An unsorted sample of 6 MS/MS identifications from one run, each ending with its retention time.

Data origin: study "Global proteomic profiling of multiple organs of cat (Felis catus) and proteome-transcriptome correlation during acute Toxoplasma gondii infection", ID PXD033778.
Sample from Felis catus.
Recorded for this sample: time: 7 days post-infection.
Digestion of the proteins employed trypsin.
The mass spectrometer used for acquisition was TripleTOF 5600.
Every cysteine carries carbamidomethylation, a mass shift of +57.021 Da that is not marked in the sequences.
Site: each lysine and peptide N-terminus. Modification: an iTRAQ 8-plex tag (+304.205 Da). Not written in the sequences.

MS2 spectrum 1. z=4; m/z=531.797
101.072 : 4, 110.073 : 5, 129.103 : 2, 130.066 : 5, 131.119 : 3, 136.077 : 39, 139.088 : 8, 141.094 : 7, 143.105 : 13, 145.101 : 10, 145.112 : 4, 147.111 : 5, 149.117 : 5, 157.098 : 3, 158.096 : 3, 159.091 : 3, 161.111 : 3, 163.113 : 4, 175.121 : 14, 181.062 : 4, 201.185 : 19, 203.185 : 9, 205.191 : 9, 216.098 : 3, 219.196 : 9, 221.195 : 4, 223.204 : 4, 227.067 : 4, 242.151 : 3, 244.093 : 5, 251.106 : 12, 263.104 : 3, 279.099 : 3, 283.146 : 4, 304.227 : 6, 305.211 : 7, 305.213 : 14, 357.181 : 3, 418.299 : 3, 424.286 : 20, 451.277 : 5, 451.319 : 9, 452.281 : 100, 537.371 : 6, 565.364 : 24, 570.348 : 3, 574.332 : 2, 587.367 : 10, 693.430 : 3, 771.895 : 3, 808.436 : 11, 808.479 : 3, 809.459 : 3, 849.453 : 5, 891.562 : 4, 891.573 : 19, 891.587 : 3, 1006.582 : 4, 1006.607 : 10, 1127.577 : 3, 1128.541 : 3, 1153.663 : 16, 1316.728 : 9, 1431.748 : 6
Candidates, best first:
  FLQDYFDGNLKR [99%]
Annotation:
452.281 → b(1)
136.077 → Y immonium
565.364 → b(2)
424.286 → a(1)
891.573 → y(5)
1153.663 → y(7)
305.213 → tag ion
175.121 → y(1)
808.436 → b(4)
1006.607 → y(6)
1316.728 → y(8)
1431.748 → y(9)
537.371 → a(2)
244.093 → QD internal
101.072 → Q immonium
242.151 → LQ internal
279.099 → DY internal
263.104 → FD internal
693.430 → b(3)
771.895 → y(10)-NH3++
216.098 → QD-CO internal
Elution time: 35.4 minutes

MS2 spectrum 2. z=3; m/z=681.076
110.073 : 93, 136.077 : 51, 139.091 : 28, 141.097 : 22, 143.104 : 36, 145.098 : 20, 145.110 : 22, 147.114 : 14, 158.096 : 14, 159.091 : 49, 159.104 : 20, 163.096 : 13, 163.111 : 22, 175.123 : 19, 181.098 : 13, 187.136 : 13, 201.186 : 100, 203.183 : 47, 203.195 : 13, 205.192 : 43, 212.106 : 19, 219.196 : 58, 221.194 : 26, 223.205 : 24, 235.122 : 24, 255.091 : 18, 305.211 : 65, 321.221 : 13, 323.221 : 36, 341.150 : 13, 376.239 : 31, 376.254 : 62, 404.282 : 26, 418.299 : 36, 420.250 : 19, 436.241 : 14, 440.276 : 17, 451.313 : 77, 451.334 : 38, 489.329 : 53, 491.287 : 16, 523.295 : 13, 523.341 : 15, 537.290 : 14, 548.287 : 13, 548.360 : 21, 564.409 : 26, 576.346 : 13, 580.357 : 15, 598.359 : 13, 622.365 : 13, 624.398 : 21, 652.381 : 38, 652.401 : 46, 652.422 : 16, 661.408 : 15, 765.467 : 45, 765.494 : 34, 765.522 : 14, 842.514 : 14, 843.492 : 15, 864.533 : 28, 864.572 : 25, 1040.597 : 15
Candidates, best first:
  ALYIVHPTMFIK [99%]
Annotation:
110.073 → H immonium
451.313 → y(1)
305.211 → tag ion
376.254 → b(1)
489.329 → b(2)
136.077 → Y immonium
652.401 → b(3)
765.494 → b(4)
864.533 → b(5)
564.409 → y(2)
624.398 → a(3)
1040.597 → y(6)
842.514 → y(4)
Elution time: 34.9 minutes

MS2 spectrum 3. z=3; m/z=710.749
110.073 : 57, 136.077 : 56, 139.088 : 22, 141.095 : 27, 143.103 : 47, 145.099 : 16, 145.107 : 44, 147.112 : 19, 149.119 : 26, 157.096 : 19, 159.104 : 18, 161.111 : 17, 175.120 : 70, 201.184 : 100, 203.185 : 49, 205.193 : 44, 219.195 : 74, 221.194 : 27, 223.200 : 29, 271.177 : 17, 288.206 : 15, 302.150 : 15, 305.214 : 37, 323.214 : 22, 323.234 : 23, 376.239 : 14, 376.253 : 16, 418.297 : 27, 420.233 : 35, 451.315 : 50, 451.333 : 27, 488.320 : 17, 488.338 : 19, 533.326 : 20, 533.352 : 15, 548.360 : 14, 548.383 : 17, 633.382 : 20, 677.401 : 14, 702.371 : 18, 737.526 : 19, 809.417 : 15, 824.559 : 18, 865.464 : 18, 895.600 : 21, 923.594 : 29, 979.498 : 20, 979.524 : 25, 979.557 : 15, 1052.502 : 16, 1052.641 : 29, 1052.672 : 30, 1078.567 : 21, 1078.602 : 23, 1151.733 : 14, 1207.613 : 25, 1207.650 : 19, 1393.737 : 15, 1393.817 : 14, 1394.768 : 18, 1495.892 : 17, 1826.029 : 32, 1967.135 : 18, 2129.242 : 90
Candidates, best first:
  KSVEVNFTESLLR [99%]
Annotation:
175.120 → y(1)
305.214 → tag ion
1826.029 → b(11)-NH3
1052.641 → b(4)
979.524 → y(8)
1078.602 → y(9)
633.382 → b(6)++
1207.650 → y(10)
737.526 → b(1)
824.559 → b(2)
865.464 → y(7)
488.320 → y(4)
271.177 → y(2)-NH3
1495.892 → b(8)-H2O
1393.737 → y(12)
288.206 → y(2)
1151.733 → b(5)
Elution time: 32.1 minutes

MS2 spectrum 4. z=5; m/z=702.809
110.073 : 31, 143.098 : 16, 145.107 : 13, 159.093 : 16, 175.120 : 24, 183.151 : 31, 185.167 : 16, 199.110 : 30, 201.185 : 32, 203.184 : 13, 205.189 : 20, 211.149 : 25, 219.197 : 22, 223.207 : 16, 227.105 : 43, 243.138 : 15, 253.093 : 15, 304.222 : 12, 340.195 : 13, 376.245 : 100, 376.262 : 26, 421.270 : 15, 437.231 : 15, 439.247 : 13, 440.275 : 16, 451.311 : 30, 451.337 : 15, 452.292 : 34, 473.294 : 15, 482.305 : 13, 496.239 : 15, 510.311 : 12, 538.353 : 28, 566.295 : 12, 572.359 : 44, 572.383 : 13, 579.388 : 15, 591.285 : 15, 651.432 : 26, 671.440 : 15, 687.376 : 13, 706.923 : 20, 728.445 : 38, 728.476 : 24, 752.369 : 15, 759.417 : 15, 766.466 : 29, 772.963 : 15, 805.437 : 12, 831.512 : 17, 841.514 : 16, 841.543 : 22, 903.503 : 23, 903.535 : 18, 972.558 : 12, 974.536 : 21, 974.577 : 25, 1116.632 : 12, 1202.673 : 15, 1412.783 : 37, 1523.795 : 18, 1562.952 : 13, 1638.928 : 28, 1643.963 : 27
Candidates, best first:
  APVVGILVLDGHSVPLPEPLEVAHDLSK [99%]
Annotation:
376.245 → b(1)
572.359 → b(3)
1412.783 → y(10)
110.073 → H immonium
451.311 → y(1)
766.466 → y(4)
1638.928 → y(12)
538.353 → y(2)
1643.963 → b(14)-H2O
651.432 → y(3)
841.543 → b(6)
903.535 → y(5)
831.512 → b(14)++
1202.673 → y(8)
473.294 → b(2)
772.963 → b(13)-H2O++
579.388 → PVVGIL internal
671.440 → b(4)
Elution time: 42.0 minutes

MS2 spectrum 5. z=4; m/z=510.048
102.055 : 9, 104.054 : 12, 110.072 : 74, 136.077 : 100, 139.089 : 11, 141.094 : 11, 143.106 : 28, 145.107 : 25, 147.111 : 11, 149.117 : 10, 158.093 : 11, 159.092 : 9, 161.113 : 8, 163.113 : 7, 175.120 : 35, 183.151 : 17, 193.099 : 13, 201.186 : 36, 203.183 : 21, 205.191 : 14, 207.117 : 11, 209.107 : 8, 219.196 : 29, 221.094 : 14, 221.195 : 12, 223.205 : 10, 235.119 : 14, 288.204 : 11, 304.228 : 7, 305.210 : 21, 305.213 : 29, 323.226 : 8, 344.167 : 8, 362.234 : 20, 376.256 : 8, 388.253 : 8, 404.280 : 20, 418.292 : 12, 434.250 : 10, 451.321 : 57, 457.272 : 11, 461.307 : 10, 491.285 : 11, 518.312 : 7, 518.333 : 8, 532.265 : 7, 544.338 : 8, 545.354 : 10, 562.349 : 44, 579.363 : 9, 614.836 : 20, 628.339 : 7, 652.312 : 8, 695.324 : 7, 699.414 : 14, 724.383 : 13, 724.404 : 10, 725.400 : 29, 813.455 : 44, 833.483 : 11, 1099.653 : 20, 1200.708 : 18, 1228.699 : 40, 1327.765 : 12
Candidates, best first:
  EGLRPLEEVMQK [90%]
  TTYGGVSGTAIRPIALR [5%]
Annotation (first sequence):
451.321 → y(1)
562.349 → y(2)-NH3
1228.699 → b(8)
305.213 → tag ion
1099.653 → b(7)
1200.708 → a(8)
1327.765 → b(9)
104.054 → M immonium
491.285 → b(2)
434.250 → b(1)
102.055 → E immonium
Elution time: 30.0 minutes

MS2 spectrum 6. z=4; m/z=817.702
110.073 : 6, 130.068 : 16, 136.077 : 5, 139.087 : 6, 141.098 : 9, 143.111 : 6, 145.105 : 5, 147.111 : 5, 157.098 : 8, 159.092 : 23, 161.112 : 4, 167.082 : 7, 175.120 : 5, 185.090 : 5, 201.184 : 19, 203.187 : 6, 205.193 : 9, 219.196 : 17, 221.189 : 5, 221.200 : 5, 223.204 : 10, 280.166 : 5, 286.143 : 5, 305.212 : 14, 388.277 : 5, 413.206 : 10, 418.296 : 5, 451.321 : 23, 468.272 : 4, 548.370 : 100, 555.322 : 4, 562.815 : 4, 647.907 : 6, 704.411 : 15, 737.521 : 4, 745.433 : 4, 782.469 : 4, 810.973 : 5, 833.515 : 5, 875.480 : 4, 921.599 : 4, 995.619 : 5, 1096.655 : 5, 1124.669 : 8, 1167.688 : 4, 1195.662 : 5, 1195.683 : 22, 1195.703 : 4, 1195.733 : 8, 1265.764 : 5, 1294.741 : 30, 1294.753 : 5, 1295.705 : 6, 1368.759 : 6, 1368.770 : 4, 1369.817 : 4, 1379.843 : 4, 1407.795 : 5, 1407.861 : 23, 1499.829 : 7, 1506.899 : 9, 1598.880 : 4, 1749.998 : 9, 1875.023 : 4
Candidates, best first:
  KEEEAVLVGGEWSPSLDGLDPK [99%]
Annotation:
548.370 → y(2)
1294.741 → b(6)
451.321 → y(1)
159.092 → W immonium
1195.683 → b(5)
704.411 → b(7)++
305.212 → tag ion
413.206 → PSLD internal
1506.899 → b(8)
1749.998 → b(11)
157.098 → VG internal
167.082 → SP-H2O internal
185.090 → SP internal
810.973 → b(10)++
833.515 → y(5)
737.521 → b(1)
1167.688 → a(5)
875.480 → b(11)++
562.815 → b(4)++
782.469 → b(9)++
745.433 → b(8)-NH3++
Elution time: 34.5 minutes